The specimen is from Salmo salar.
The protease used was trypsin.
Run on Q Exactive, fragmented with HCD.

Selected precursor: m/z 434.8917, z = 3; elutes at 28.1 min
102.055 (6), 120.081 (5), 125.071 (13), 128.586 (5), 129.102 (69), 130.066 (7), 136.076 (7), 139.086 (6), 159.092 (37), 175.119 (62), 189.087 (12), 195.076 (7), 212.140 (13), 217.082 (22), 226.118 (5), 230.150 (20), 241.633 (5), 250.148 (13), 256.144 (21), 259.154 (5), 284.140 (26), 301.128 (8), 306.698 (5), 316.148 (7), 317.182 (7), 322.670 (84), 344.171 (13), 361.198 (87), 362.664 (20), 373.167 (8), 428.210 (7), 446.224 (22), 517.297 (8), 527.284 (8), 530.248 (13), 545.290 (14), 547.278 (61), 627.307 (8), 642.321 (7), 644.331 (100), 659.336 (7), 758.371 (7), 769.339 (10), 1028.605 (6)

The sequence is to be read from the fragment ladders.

For the precursor at m/z 434.8917 in charge state 3+, the neutral mass is 1301.653 Da.

The y-ion series, read from the C-terminus, with a start of 19.018 (water plus a proton):
y1 175.119: +156.101 = R
y2 361.198: +186.079 = W
y3 547.278: +186.080 = W
y4 644.331: +97.053 = P
y5 758.371: +114.040 = N
End of the y ladder to MH+: 544.29 = a gap, not read here

b ladder from the N-terminus, baseline proton = 1.007:
b2 230.150: +229.143 = a gap that may be K + T (this step gives no order)
b3 317.182: +87.032 = S
b4 446.224: +129.042 = E
b5 545.290: +99.066 = V
b6 659.336: +114.046 = N

What the steps support is [gap 229.143]SEVNPWWR; they leave the rest open.

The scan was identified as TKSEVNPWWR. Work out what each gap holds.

The gap of 229.143 is TK, calculated 229.143.
Its calculated mass is 1301.652 Da, and the precursor gives 1301.653.

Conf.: very strong, 98%
Fragment assignments: 102.055 = imm. E, 175.119 = y1, 189.087 = int SE-CO, 212.140 = b2-H2O, 217.082 = int SE, 230.150 = b2, 256.144 = int PW-CO, 284.140 = int PW, 316.148 = int SEV, 317.182 = b3, 322.670 = y4(2+), 344.171 = y2-NH3, 361.198 = y2, 373.167 = int WW, 428.210 = b4-H2O, 446.224 = b4, 517.297 = a5, 527.284 = b5-H2O, 530.248 = y3-NH3, 545.290 = b5, 547.278 = y3, 627.307 = y4-NH3, 644.331 = y4, 659.336 = b6, 758.371 = y5